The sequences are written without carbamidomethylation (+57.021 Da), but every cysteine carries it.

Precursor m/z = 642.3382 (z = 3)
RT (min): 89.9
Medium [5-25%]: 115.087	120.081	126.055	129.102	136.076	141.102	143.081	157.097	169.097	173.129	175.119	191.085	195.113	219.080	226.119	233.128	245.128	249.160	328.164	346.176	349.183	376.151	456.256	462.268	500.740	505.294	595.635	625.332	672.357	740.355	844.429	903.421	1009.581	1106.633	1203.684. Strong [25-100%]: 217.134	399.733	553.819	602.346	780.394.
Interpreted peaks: 175.119: y1, 456.256: y4, 1009.581: y10, 505.294: y10++, 1106.633: y11, 553.819: y11++, 1203.684: y12, 602.346: y12++, 219.080: b2, 191.085: a2, 141.102: int. AP-CO, 169.097: int. AP, 195.113: int. PP, 217.134: int. PF-CO, 226.119: int. PAG, 245.128: int. PF, 328.164: int. PFT-H2O, 346.176: int. PFT, 120.081: imm F
Leading candidate: SMSPFTAPPPAGTVKPPSR
Estimated confidence: 90%
PTMs: none; Elemental formula: C86H137N23O25S; Calculated monoisotopic mass: 1923.9877 Da; Backbone bonds with an ion: 6 of 18; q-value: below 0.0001; Neutral mass: 1923.993 Da; Residues the ladder does not order: S1-M2, S3-A7, P10-K15, P16-S18

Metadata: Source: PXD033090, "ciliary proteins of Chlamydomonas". The sample was obtained from Chlamydomonas reinhardtii. Experimental condition: strain: 21gr (CC-1690, mt+); genotype: wild type; material: cilia. enzyme=trypsin. The instrument was Q Exactive HF, and the fragmentation method was HCD.